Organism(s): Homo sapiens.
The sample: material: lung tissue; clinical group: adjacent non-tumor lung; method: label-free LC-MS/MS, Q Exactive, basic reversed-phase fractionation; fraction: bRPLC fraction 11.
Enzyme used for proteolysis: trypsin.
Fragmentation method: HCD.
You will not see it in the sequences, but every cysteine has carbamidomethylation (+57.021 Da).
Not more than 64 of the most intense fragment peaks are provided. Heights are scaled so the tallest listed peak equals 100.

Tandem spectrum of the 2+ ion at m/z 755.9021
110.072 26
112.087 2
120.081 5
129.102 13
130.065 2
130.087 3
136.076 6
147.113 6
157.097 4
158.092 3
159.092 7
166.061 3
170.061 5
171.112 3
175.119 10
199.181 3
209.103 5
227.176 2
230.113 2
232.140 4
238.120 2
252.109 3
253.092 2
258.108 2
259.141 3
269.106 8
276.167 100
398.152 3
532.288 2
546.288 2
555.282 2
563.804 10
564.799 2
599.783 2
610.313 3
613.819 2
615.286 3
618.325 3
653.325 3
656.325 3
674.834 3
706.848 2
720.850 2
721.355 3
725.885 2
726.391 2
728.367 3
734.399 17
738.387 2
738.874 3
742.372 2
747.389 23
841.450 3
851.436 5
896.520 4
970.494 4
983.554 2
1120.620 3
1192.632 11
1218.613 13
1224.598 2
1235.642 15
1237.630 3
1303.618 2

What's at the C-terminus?
R = arginine.

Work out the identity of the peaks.
y1 +R at 175.119, y2 +T at 276.167, y5 +SHD at 615.286, y6 +I at 728.367, y7 +I at 841.450, y8 +E at 970.494, y9++ +R at 563.804, b1 +[Carbamyl]-L at 157.097, b7 at 896.520, b8 +S at 983.554, b9 +H at 1120.620, b10 +D at 1235.642, b10++ at 618.325, y1-NH3 at 158.092, y2-NH3 at 259.141, y9-NH3++ at 555.282, y10-NH3 at 1224.598, b5-NH3 at 653.325, b10-NH3 at 1218.613, a1 at 129.102, precursor-NH3++ at 747.389, internal-II-CO at 199.181, internal-II at 227.176, internal-HD at 253.092, imm H at 110.072, imm R-NH3 at 112.087

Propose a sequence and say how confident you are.
[Carbamyl]-LIDREIISHDTR
Estimated confidence: very strong

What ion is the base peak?
The ion y2 accounts for m/z 276.167: the last 2 residues (TR), charge 1+.